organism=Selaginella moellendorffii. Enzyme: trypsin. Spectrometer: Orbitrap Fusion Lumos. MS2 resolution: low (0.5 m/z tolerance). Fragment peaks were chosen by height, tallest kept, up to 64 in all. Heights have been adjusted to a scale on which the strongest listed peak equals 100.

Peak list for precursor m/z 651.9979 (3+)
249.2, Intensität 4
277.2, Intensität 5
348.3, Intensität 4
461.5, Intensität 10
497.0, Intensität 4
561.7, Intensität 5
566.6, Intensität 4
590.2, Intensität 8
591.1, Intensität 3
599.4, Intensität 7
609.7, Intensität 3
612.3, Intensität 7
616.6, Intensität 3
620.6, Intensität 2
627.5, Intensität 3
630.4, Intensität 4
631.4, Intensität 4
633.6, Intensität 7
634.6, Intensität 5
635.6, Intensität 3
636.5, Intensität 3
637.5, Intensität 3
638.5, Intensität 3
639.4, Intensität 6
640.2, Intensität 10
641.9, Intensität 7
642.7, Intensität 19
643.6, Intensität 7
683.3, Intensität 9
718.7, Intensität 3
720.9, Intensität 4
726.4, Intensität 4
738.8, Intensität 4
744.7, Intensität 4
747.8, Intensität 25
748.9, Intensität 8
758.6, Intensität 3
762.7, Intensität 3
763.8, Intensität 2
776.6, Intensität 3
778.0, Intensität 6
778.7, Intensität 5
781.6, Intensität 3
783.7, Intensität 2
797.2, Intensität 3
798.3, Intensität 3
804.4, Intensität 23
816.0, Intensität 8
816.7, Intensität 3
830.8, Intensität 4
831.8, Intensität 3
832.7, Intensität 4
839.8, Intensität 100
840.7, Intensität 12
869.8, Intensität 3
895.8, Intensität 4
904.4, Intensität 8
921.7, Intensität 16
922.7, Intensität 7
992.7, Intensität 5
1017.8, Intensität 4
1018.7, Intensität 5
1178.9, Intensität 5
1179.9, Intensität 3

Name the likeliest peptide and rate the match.
FEALESVWAPYYTIHK
Probability correct: 0.99

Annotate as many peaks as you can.
y7 921.7 | y8 992.7 | y8²⁺ 497.0 | y9 1178.9 | y11²⁺ 683.3 | y12²⁺ 747.8 | y14²⁺ 839.8 | b2 277.2 | b3 348.3 | b4 461.5 | b7 776.6 | b7-H2O 758.6 | a2 249.2 | y7+i 922.7 | y9+i 1179.9

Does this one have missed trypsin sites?
Missed sites: 0.

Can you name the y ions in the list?
y7, y8, y9, y11, y12 and y14.

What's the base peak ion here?
m/z 839.8 represents y14²⁺, namely the last 14 residues (ALESVWAPYYTIHK), charge 2+.